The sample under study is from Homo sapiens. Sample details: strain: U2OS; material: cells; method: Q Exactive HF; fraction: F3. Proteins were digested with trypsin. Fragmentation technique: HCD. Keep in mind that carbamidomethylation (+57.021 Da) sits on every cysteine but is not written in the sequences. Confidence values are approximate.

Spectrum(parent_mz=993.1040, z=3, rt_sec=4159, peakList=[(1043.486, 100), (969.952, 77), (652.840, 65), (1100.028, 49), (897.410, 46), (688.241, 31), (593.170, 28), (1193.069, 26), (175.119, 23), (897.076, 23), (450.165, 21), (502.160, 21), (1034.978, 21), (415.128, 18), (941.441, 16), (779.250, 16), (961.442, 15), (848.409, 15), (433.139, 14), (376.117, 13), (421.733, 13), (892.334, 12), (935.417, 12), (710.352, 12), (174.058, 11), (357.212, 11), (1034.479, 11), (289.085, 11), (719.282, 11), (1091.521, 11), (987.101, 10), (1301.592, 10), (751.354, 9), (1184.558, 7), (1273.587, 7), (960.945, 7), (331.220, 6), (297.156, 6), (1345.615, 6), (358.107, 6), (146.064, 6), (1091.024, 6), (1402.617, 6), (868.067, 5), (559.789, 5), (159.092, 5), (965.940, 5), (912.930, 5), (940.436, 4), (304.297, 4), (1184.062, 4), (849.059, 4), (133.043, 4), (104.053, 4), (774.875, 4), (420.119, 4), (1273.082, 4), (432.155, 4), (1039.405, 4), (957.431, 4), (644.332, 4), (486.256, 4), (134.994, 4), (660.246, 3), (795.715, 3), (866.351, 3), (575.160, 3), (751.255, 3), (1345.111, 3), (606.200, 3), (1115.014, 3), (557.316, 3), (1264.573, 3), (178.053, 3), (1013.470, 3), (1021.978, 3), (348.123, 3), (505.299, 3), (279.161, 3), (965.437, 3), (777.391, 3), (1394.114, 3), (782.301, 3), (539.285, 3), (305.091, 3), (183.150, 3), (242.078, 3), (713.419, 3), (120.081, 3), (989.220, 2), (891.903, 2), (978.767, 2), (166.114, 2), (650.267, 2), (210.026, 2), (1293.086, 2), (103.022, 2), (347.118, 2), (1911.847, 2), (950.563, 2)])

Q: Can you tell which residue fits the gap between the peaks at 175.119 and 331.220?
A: Between the peaks lies a gap of 156.101, matching arginine (R), for which the residue mass is 156.101.

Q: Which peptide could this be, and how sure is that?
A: [Acetyl]-MDSGCWLFGGEFEDSVFEERPERR (99%)

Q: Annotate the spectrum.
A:
| m/z | ion |
|---|---|
| 104.053 | imm M |
| 120.081 | imm F |
| 133.043 | imm C(cam) |
| 146.064 | a(1) |
| 159.092 | imm W |
| 166.114 | y(2)²⁺ |
| 174.058 | b(1) |
| 175.119 | y(1) |
| 279.161 | y(4)²⁺ |
| 289.085 | b(2) |
| 305.091 | int. SGC |
| 331.220 | y(2) |
| 347.118 | int. CW |
| 348.123 | a(3) |
| 357.212 | y(5)²⁺ |
| 358.107 | b(3)-H2O |
| 376.117 | b(3) |
| 415.128 | b(4)-H2O |
| 420.119 | int. DSGC |
| 421.733 | y(6)²⁺ |
| 433.139 | b(4) |
| 486.256 | y(7)²⁺ |
| 557.316 | y(4) |
| 559.789 | y(8)²⁺ |
| 575.160 | b(5)-H2O |
| 593.170 | b(5) |
| 644.332 | y(10)-NH3²⁺ |
| 652.840 | y(10)²⁺ |
| 710.352 | y(11)²⁺ |
| 713.419 | y(5) |
| 751.255 | a(6) |
| 774.875 | y(12)²⁺ |
| 779.250 | b(6) |
| 848.409 | y(13)²⁺ |
| 868.067 | y(21)³⁺ |
| 892.334 | b(7) |
| 897.076 | y(22)³⁺ |
| 897.410 | y(22)³⁺+i |
| 912.930 | y(14)²⁺ |
| 935.417 | y(23)³⁺ |
| 941.441 | y(15)²⁺ |
| 960.945 | y(16)-H2O²⁺ |
| 961.442 | y(16)-NH3²⁺ |
| 969.952 | y(16)²⁺ |
| 987.101 | prec-H2O³⁺ |
| 1034.479 | y(17)-H2O²⁺ |
| 1034.978 | y(17)-NH3²⁺ |
| 1039.405 | b(8) |
| 1043.486 | y(17)²⁺ |
| 1091.024 | y(18)-H2O²⁺ |
| 1091.521 | y(18)-NH3²⁺ |
| 1100.028 | y(18)²⁺ |
| 1184.062 | y(19)-H2O²⁺ |
| 1184.558 | y(19)-NH3²⁺ |
| 1193.069 | y(19)²⁺ |
| 1264.573 | y(20)-NH3²⁺ |
| 1273.082 | y(20)²⁺ |
| 1273.587 | y(20)²⁺+i |
| 1293.086 | y(21)-NH3²⁺ |
| 1301.592 | y(21)²⁺ |
| 1345.111 | y(22)²⁺ |
| 1345.615 | y(22)²⁺+i |
| 1394.114 | y(23)-NH3²⁺ |
| 1402.617 | y(23)²⁺ |